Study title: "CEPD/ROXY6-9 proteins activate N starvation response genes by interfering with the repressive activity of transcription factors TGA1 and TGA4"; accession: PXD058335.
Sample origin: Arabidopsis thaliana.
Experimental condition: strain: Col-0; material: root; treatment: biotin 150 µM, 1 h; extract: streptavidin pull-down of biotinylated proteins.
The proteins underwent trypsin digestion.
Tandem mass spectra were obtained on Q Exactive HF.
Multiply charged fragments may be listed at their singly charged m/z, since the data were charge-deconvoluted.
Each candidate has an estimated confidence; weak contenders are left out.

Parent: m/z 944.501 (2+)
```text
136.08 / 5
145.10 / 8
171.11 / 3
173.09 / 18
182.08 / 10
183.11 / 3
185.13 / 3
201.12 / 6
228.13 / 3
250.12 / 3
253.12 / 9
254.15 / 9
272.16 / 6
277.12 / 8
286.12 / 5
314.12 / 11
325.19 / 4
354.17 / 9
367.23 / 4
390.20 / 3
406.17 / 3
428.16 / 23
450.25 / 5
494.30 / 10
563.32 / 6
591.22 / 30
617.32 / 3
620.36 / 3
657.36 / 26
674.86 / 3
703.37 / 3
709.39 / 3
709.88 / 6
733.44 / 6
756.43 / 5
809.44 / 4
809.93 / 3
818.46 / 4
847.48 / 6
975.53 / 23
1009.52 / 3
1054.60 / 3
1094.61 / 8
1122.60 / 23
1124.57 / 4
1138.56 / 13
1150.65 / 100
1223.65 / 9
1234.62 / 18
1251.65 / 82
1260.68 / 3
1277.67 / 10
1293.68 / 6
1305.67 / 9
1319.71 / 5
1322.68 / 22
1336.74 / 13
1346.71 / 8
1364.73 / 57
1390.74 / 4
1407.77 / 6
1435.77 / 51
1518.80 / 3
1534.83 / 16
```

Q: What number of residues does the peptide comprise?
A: 18 residues long.

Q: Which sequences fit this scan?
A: LGAAHLGLNQFELAVTAY (high)

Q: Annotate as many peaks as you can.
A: y(1)+ 182.08 | y(2)+ 253.12 | y(3)+ 354.17 | b(2)+ 171.11 | b(5)+ 450.25 | b(8)+ 733.44 | b(9)+ 847.48 | b(10)+ 975.53 | b(11)+ 1122.60 | b(12)+ 1251.65 | b(13)+ 1364.73 | b(14)+ 1435.77 | b(15)+ 1534.83 | b(12)-NH3+ 1234.62 | b(12)-H2O++ 617.32 | b(13)-H2O+ 1346.71 | b(14)-H2O++ 709.39 | b(14)-NH3++ 709.88 | b(16)-H2O++ 809.44 | b(16)-NH3++ 809.93 | a(11)+ 1094.61 | a(12)+ 1223.65 | a(13)+ 1336.74 | a(14)+ 1407.77 | internal TA-CO 145.10 | internal TA 173.09 | internal VT-H2O 183.11 | internal LA 185.13 | internal VT 201.12 | internal LN 228.13 | internal AVT-H2O 254.15 | internal AVT 272.16 | internal FE 277.12 | internal FEL 390.20 | imm Y 136.08

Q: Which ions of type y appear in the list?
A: y1, y2 and y3.